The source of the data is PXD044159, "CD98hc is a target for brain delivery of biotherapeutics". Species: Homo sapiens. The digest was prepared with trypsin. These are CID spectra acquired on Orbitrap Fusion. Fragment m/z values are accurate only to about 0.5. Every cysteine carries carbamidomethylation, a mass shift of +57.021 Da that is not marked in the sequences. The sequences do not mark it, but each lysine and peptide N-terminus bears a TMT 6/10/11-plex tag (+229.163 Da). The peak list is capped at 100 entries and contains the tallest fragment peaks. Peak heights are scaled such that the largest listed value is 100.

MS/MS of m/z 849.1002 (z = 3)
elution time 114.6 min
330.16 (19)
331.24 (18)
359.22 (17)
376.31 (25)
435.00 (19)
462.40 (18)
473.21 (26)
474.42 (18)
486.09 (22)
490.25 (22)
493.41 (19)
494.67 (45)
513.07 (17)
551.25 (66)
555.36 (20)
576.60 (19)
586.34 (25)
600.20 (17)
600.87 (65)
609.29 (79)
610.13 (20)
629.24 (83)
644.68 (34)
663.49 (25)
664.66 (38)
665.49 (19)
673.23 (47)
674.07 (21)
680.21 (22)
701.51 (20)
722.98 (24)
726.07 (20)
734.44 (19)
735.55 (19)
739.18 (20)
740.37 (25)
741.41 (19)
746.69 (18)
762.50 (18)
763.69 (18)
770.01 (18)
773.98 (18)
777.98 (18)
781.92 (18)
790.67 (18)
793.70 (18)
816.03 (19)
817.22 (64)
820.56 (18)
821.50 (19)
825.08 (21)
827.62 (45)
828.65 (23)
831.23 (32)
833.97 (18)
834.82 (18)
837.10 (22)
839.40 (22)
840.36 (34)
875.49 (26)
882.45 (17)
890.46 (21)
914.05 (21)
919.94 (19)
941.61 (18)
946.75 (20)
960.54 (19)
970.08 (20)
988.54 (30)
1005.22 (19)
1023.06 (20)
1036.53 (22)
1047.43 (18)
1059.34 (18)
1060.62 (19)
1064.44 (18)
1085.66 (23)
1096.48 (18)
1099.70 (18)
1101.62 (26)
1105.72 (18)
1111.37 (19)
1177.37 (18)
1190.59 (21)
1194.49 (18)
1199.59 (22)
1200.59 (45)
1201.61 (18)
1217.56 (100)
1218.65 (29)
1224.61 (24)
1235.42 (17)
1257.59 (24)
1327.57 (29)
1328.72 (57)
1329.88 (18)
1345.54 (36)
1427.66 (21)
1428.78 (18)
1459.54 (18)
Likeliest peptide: DSNTDILLVGAPM[+15.9949]YM[+15.9949]GTEK, probability 99%
PTMs: oxidation on M13 and oxidation on M15; Calculated monoisotopic mass: 2544.2857 Da; Mass error: -2.7 ppm; Explained intensity: 33%; Backbone bonds with an ion: 8 of 18; Protein match: Integrin alpha-1 (ITGA1, P56199); Residues: 502-520
Assignments:
- y1, 376.31
- y4, 663.49
- y8, 1217.56
- y8^2, 609.29
- y9^2, 644.68
- y10, 1345.54
- y10^2, 673.23
- y11^2, 722.98
- b6, 875.49
- b7, 988.54
- b8, 1101.62
- b9, 1200.59
- b9^2, 600.87
- b11, 1328.72
- b18^2, 1085.66
- y1-NH3, 359.22
- y8-H2O, 1199.59
- a7, 960.54
- b10^2 or b4-H2O, 629.24
- b9 iso1, 1201.61
- y8 iso1, 1218.65
- b11 iso1, 1329.88